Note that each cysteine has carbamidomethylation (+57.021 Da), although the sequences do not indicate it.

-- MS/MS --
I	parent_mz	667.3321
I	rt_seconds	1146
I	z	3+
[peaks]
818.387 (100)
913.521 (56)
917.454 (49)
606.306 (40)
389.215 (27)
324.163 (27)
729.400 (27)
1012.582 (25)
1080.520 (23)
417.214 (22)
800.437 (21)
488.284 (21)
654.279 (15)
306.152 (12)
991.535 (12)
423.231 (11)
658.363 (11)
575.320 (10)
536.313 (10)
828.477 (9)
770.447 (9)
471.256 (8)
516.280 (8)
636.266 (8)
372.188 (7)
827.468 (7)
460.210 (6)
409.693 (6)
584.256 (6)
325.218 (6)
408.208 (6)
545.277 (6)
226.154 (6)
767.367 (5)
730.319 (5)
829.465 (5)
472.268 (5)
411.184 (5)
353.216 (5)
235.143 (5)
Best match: VNSHESIPVQM[Oxidation]M[Oxidation]FLHAK
Probability correct: 0.60
Competing matches: n/a
Peak labels: 636.27: b6-H2O, 654.28: b6, 767.37: b7
Probably co-isolated: GPVYVPDPTSSSK (2+, m/z 667.33): 408.21: y4, 417.21: b4, 516.28: b5, 606.31: y6, 818.39: y8, 917.45: y9, 1080.52: y10

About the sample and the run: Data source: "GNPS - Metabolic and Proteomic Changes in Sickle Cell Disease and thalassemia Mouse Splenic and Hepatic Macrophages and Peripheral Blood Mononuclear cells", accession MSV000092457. Derived from Mus musculus. Sample details: material: spleen macrophages; health: beta-thalassemia; genotype: Hbbth3/+ (heterozygous beta1/beta2 globin deletion). The protease used was trypsin. Source instrument: timsTOF Pro 2.